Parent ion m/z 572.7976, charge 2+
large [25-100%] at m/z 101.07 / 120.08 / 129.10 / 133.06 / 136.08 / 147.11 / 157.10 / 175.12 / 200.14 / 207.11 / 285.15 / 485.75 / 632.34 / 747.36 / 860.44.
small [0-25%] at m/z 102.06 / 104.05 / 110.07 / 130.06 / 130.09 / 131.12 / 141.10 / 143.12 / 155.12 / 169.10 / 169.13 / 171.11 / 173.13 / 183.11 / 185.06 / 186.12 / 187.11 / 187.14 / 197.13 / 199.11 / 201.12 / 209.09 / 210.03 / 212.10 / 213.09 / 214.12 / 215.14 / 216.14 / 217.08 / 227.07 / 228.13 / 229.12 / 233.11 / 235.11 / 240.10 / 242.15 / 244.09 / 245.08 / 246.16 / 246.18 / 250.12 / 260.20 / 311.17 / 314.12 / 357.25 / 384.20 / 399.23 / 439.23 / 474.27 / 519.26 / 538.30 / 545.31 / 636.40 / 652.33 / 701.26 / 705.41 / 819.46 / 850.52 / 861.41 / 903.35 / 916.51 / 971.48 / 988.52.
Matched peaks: 175.12: y1 +R; 474.27: y4 +GLE; 545.31: y5 +A; 632.34: y6 +S; 747.36: y7 +D; 860.44: y8 +L; 988.52: y9 +Q; 157.10: b2 +GV; 285.15: b3 +Q; 399.23: y3-H2O; 971.48: y9-NH3; 485.75: y9-H2O^2; 129.10: a2; 242.15: internal AGL; 101.07: imm. Q; 102.06: imm. E
Best match: GVQLDSAGLER - 0.90
Mods: none
Molecular formula: C47H81N15O18
Precursor error: -6.8 ppm
Intensity explained: 39%
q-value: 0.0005
Protein match: Alanine--tRNA ligase, mitochondrial (AARS2, Q5JTZ9)
Protein positions: 461-471
Species: Homo sapiens
Order not shown by the fragments: G1-V2, G8-E10

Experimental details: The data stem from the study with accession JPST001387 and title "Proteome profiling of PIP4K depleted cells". The biological material was derived from Homo sapiens. Experimental condition: strain: U2OS; material: cells. Proteolytic enzyme: trypsin. Data were collected on Q Exactive.